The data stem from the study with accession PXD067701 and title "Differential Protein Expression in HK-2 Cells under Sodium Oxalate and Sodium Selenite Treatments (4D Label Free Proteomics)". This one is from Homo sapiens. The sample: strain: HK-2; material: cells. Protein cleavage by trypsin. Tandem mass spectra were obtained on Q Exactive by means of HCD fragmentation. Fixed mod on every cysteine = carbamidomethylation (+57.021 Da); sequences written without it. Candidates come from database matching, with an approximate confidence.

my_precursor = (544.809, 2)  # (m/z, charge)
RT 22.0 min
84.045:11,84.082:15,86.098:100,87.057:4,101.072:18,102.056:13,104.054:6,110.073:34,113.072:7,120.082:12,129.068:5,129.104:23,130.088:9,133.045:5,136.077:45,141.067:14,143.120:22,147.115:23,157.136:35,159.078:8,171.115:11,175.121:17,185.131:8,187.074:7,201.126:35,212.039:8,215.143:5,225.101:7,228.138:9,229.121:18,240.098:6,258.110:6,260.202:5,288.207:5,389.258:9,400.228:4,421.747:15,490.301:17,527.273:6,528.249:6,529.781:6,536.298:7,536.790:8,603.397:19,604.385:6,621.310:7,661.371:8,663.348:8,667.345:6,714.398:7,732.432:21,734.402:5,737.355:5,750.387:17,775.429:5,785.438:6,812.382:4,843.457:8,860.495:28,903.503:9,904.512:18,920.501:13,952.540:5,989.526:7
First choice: VEQELTTLR (confidence 99%)
Formula: C46H81N13O17; Calculated mass: 1087.5873 Da; Matched intensity: 41%; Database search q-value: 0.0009; Source protein: Plectin (PLEC, Q15149); Residues: 2321-2329; Termini: one end was not made by the enzyme
Identified fragments:
84.045:11 "imm E-18",84.082:15 "?",86.098:100 "imm L/I",87.057:4 "?",101.072:18 "imm Q",102.056:13 "imm E",104.054:6 "?",110.073:34 "?",113.072:7 "?",120.082:12 "?",129.068:5 "?",129.104:23 "?",130.088:9 "?",133.045:5 "?",136.077:45 "?",141.067:14 "?",143.120:22 "?",147.115:23 "?",157.136:35 "?",159.078:8 "?",171.115:11 "?",175.121:17 "y1",185.131:8 "?",187.074:7 "?",201.126:35 "a2",212.039:8 "?",215.143:5 "?",225.101:7 "?",228.138:9 "?",229.121:18 "b2",240.098:6 "?",258.110:6 "?",260.202:5 "?",288.207:5 "y2",389.258:9 "y3",400.228:4 "?",421.747:15 "y7-18^2",490.301:17 "y4",527.273:6 "?",528.249:6 "?",529.781:6 "?",536.298:7 "prec-17^2",536.790:8 "?",603.397:19 "y5",604.385:6 "?",621.310:7 "?",661.371:8 "?",663.348:8 "?",667.345:6 "?",714.398:7 "?",732.432:21 "y6",734.402:5 "?",737.355:5 "?",750.387:17 "?",775.429:5 "?",785.438:6 "?",812.382:4 "?",843.457:8 "y7-17",860.495:28 "y7",903.503:9 "?",904.512:18 "?",920.501:13 "?",952.540:5 "?",989.526:7 "y8"